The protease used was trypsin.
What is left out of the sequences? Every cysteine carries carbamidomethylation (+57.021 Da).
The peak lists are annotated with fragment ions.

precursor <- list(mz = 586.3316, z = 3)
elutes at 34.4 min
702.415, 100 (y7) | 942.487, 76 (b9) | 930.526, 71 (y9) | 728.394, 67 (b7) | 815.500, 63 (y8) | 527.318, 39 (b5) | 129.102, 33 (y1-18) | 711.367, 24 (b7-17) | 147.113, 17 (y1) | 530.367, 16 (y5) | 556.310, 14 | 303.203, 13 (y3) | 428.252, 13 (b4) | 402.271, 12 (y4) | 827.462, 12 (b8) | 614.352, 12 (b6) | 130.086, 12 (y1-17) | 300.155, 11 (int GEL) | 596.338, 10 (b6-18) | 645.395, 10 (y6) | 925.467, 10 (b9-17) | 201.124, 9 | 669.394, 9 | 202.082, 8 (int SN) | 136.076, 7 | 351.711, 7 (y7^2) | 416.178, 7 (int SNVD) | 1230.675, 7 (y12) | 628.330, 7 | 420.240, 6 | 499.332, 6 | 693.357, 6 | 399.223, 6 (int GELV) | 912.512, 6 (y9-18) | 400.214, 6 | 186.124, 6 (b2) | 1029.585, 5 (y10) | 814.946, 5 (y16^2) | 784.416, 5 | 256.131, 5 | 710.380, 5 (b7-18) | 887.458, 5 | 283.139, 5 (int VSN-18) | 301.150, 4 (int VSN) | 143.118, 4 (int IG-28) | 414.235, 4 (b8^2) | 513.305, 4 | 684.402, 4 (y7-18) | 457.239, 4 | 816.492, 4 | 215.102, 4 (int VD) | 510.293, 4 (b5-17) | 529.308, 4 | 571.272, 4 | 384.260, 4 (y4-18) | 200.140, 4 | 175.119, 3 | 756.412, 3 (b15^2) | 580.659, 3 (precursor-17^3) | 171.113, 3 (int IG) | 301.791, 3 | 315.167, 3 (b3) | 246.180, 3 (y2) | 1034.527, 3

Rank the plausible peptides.
KGELVSNVDIGDKVGVK
Confidence: 0.99

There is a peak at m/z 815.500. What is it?
The signal at m/z 815.500 corresponds to y8, namely the last 8 residues (IGDKVGVK), charge 1+.

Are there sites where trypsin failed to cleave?
The sequence shows 2: after K1 and K13.

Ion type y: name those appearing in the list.
y1, y2, y3, y4, y5, y6, y7, y8, y9, y10, y12 and y16.